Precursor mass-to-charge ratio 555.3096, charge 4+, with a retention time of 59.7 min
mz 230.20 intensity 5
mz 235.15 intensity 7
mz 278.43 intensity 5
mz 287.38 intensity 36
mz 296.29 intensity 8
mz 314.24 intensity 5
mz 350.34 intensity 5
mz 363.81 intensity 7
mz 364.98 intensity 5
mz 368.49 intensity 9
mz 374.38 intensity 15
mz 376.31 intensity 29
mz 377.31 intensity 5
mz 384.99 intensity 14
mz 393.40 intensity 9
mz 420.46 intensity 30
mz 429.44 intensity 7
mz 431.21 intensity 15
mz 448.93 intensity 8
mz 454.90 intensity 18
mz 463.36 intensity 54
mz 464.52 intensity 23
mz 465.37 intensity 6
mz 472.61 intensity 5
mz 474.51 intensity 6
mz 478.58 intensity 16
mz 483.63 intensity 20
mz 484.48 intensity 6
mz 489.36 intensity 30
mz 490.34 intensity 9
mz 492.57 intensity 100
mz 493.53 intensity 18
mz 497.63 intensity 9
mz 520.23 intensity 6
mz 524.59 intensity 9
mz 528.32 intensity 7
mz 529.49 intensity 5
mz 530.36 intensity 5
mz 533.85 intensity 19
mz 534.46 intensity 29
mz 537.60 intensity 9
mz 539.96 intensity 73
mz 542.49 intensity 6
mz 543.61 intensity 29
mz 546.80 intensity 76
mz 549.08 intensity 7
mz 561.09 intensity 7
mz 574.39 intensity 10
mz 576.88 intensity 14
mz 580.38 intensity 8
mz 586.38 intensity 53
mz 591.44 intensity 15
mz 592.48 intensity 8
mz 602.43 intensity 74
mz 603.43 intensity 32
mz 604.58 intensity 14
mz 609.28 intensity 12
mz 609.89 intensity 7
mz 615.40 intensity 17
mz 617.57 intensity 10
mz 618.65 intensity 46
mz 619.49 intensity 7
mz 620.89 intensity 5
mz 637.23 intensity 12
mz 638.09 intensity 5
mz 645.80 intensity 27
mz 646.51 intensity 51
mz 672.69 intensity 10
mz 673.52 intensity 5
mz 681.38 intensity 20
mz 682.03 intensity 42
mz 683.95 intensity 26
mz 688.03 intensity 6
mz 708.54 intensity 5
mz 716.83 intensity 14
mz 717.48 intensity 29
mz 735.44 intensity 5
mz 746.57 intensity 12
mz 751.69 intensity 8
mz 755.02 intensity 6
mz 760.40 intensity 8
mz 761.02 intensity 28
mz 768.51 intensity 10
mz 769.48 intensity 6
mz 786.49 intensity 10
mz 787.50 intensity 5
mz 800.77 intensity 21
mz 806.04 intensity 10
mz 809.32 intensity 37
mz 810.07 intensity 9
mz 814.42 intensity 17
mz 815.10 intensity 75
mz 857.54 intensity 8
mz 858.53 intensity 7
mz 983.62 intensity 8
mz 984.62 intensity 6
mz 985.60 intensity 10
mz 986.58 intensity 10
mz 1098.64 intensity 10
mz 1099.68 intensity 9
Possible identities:
- [TMT6plex]-MQLPSAAGLHPTGHQSK[TMT6plex] (99%)
PTMs: a TMT 6/10/11-plex tag on the N-terminus and a TMT 6/10/11-plex tag on K17
Error: -0.0 ppm
Protein: Ribosome biogenesis regulatory protein homolog (RRS1, Q15050)
Neutral mass: 2217.209 Da
Interpreted peaks:
- 376.31: y1
- 377.31: y1 isotope
- 393.40: y5++
- 431.21: y10+++
- 454.90: y11+++
- 463.36: y2
- 464.52: y2 isotope
- 478.58: y12+++
- 489.36: b2
- 490.34: b2 isotope
- 492.57: y7++
- 539.96: y14+++
- 543.61: b14+++
- 561.09: y8++
- 574.39: a3 or y3-NH3
- 586.38: b15+++
- 591.44: y3
- 592.48: y3 isotope
- 602.43: b3
- 603.43: b3 isotope
- 617.57: y9++
- 618.65: b10++
- 645.80: y10++
- 681.38: y11++ or b4-H2O
- 760.40: y13++
- 768.51: b5-H2O or y5-NH3
- 786.49: b5
- 787.50: b5 isotope
- 809.32: y14++
- 814.42: b14++
- 857.54: b6
- 983.62: y7
- 984.62: y7 isotope
- 985.60: b8
- 1098.64: b9

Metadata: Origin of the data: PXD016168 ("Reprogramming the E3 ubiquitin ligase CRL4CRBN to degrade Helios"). The biological source of the sample is Homo sapiens. Conditions of this sample: run type: fraction series; strain: Jurkat; material: cells; health: T-cell acute lymphoblastic leukemia cell line; time: 4 hours; tmt channels: vehicle (DMSO) x3, ALV1 1 µM, ALV2 1 µM; fraction: 24. Digestion enzyme: trypsin. Acquisition details: instrument Orbitrap Fusion Lumos, fragmentation CID. Fragment masses are of low resolution, good to about 0.5 m/z.